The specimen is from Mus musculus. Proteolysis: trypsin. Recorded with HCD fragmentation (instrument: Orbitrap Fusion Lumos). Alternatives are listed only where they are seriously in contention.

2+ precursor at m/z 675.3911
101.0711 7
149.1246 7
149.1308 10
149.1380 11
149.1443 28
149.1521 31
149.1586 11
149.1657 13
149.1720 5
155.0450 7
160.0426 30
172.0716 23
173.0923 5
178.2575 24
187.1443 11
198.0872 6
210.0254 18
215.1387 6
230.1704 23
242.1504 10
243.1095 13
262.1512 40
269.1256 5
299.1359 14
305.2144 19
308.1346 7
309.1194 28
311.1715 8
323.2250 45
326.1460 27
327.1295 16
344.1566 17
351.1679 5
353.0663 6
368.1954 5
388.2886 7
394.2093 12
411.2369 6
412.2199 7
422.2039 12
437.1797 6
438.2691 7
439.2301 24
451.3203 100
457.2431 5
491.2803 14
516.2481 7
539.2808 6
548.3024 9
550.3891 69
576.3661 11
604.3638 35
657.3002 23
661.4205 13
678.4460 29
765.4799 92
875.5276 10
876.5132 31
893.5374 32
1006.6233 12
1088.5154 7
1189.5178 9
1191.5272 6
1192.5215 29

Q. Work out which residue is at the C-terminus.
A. K = lysine.

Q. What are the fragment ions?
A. y1 +K[TMTpro] = 451.3203, y2 +V = 550.3891, y3 +Q = 678.4460, y4 +S = 765.4799, y5 +Q = 893.5374, y6 +L = 1006.6233, b2 +GN = 172.0716, b3 +A = 243.1095, b4 +T = 344.1566, b5 +L = 457.2431, y3-NH3 = 661.4205, y5-H2O = 875.5276, y5-NH3 = 876.5132, y5-H2O 2+ = 438.2691, b2-NH3 = 155.0450, b4-H2O = 326.1460, b4-NH3 = 327.1295, b5-H2O = 439.2301, int. AT = 173.0923, int. TL-CO = 187.1443, int. TL = 215.1387, int. LQ = 242.1504, immonium Q = 101.0711, whole tag = 305.2144

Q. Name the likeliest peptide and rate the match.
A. GNATLQSQVK[TMTpro]
Match confidence: very high

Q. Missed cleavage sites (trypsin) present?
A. None.

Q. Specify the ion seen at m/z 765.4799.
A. The m/z 765.4799 peak is y4, meaning the last 4 residues (SQVK), charge 1+.

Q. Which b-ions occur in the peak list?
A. b2, b3, b4 and b5.

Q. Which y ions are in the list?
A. y1, y2, y3, y4, y5 and y6.